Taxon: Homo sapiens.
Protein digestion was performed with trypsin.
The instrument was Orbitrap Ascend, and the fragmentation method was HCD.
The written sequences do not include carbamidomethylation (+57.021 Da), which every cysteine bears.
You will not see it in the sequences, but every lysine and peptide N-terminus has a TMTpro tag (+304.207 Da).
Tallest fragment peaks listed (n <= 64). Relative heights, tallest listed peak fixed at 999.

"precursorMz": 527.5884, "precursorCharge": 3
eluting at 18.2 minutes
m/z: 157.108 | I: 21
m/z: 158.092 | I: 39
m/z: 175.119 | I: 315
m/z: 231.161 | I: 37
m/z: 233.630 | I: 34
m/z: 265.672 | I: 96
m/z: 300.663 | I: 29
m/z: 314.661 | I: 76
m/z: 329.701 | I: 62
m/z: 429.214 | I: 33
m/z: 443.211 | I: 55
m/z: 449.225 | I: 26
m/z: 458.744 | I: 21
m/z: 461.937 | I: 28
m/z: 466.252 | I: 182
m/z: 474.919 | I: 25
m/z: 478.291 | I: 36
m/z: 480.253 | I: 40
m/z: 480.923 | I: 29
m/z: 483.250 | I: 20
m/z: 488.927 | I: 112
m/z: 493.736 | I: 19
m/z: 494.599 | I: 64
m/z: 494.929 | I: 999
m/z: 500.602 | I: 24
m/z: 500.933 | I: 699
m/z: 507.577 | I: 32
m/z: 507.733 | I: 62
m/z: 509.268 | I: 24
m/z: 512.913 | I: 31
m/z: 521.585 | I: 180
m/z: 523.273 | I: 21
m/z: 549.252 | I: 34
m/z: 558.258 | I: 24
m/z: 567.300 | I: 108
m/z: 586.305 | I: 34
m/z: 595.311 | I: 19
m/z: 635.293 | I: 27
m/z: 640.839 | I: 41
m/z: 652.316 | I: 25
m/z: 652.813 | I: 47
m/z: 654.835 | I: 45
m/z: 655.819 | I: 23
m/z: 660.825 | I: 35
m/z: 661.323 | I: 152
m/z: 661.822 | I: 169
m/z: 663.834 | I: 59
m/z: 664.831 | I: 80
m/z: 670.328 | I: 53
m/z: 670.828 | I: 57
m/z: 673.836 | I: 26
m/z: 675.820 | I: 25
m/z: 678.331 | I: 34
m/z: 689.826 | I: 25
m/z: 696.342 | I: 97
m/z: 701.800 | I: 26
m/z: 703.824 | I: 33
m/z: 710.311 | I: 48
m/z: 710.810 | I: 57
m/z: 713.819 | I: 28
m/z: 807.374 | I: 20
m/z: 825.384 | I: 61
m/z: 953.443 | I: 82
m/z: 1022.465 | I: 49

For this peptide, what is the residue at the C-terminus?
Arginine [R].

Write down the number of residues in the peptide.
The peptide has 10 residues.

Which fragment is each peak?
175.119 = y(1) +R, 466.252 = y(4) +PGH, 233.630 = y(4) 2+, 567.300 = y(5) +T, 696.342 = y(6) +E, 825.384 = y(7) +E, 953.443 = y(8) +Q, 231.161 = b(1) 2+ +R, 314.661 = b(2) 2+ +S[Phospho], 443.211 = b(4) 2+ +QE, 507.733 = b(5) 2+ +E, 558.258 = b(6) 2+ +T, 635.293 = b(8) 2+ +PG, 703.824 = b(9) 2+ +H, 157.108 = y(1)-H2O, 158.092 = y(1)-NH3, 449.225 = y(4)-NH3, 678.331 = y(6)-H2O, 807.374 = y(7)-H2O, 1022.465 = y(9)-H3PO4, 265.672 = b(2)-H3PO4 2+, 329.701 = b(3)-H3PO4 2+, 458.744 = b(5)-H3PO4 2+, 509.268 = b(6)-H3PO4 2+, 549.252 = b(6)-H2O 2+, 586.305 = b(8)-H3PO4 2+, 654.835 = b(9)-H3PO4 2+, 494.929 = precursor-H3PO4 3+, 521.585 = precursor-H2O 3+

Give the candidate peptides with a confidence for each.
- RS[Phospho]QEETPGHR [99%]

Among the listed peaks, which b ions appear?
b1, b2, b4, b5, b6, b8 and b9.

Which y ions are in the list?
y1, y4, y5, y6, y7 and y8.

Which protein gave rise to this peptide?
Neurosecretory protein VGF (VGF, O15240), residues 419 to 428.

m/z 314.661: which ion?
That's b(2) 2+ at m/z 314.661, in other words the first 2 residues (RS), charge 2+.